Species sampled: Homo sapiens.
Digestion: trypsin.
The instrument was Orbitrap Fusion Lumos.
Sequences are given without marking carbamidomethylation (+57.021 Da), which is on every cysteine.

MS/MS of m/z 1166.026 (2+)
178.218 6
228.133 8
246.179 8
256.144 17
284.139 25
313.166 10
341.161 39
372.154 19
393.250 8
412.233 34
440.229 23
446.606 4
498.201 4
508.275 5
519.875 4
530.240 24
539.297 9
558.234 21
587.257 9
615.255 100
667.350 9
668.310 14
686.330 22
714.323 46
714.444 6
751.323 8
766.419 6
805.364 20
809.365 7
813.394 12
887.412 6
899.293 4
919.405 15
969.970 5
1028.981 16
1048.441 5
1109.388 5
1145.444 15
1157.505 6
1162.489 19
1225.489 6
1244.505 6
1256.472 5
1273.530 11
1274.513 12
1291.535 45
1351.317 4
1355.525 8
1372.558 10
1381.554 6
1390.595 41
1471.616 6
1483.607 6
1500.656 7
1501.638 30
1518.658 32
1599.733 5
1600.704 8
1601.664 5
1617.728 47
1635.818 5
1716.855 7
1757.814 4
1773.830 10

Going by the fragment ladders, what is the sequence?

Given a precursor m/z of 1166.026 and a charge of 2+, the neutral mass equals 2330.037 Da.

y ions, from the C-terminus, starting at water plus a proton (19.018):
y2 246.179: +227.161 = perhaps K + V (order unknown)
y3 393.250: +147.071 = F
y4 508.275: +115.025 = D
y5 668.310: +160.035 = C(+57.02)
y6 805.364: +137.054 = H
y7 919.405: +114.041 = N
y8 1048.441: +129.036 = E
y9 1162.489: +114.048 = N
y10 1291.535: +129.046 = E
y11 1390.595: +99.060 = V
y12 1518.658: +128.063 = Q
y13 1617.728: +99.070 = V
y? 1773.830: +156.102 = perhaps R, or G + V (order unknown)
Subtract the last y ion from the whole peptide (MH+): 557.21 = a gap, left open

Starting from a proton (1.007), the b series reads from the N-terminus:
b? 372.154: +371.147 = a gap, left open
b? 558.234: +186.080 = W
b? 615.255: +57.021 = G
b? 714.323: +99.068 = V
b? 813.394: +99.071 = V

Sequence with mass gaps: {371.147}WGVVQVENENHCDF{227.161}.

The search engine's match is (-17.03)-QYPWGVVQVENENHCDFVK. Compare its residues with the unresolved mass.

371.147 = (-17.03)-QYP (calculated 371.148)
227.161 = VK (calculated 227.163)
Total: 2330.043 Da calculated, 2330.037 Da from the precursor.

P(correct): 99%
Labelled peaks: 228.133 (int VQ), 246.179 (y2), 256.144 (int PW-CO), 284.139 (int PW), 341.161 (int PWG), 372.154 (b3), 393.250 (y3), 440.229 (int PWGV), 508.275 (y4), 530.240 (a4), 539.297 (int PWGVV), 558.234 (b4), 587.257 (a5), 615.255 (b5), 667.350 (int PWGVVQ), 668.310 (y5), 686.330 (a6), 714.323 (b6), 751.323 (y12-NH3(2+)), 805.364 (y6), 809.365 (y13(2+)), 813.394 (b7), 887.412 (y15(2+)), 919.405 (y7), 1028.981 (y17(2+)), 1048.441 (y8), 1157.505 (p-NH3(2+)), 1162.489 (y9), 1273.530 (y10-H2O), 1274.513 (y10-NH3), 1291.535 (y10), 1390.595 (y11), 1500.656 (y12-H2O), 1501.638 (y12-NH3), 1518.658 (y12), 1599.733 (y13-H2O), 1600.704 (y13-NH3), 1617.728 (y13), 1773.830 (y15)